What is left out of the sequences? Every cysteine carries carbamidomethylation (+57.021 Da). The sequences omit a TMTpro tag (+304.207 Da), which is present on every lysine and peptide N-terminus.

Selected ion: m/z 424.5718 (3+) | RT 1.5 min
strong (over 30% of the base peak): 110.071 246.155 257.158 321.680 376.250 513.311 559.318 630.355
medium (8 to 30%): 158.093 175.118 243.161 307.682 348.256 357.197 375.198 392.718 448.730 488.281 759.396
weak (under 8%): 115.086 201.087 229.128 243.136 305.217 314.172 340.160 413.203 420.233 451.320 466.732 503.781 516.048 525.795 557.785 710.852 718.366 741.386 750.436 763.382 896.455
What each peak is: 175.118 -> y1 +R, 246.155 -> y2 +A, 375.198 -> y3 +E, 488.281 -> y4 +L, 559.318 -> y5 +A, 630.355 -> y6 +A, 759.396 -> y7 +E, 896.455 -> y8 +H, 448.730 -> y8^2, 376.250 -> b1 +A, 513.311 -> b2 +H, 257.158 -> b2^2, 321.680 -> b3^2 +E, 357.197 -> b4^2 +A, 392.718 -> b5^2 +A, 158.093 -> y1-17, 229.128 -> y2-17, 741.386 -> y7-18, 348.256 -> a1, 201.087 -> int(EA), 314.172 -> int(ALE), 110.071 -> imm(H)
Likeliest peptide: AHEAALEAR - secure, 99%
Modifications: only the fixed ones | Molecular formula: C48[13C]7H91N15[15N]2O17 | Precursor error: -1.5 ppm | Explained intensity: 84% | Bonds covered: 8 of 8 | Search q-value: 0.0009 | Organism: Homo sapiens | Residues whose order the peaks leave open: none

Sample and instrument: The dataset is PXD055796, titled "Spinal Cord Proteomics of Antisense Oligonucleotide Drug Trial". Source species: Homo sapiens. The sample: run type: fraction series; material: spinal cord tissue; extract: high-pH reversed-phase peptide fraction; fraction: 43. Cleaved with trypsin. The measurements used Orbitrap Astral as the mass spectrometer and HCD for fragmentation.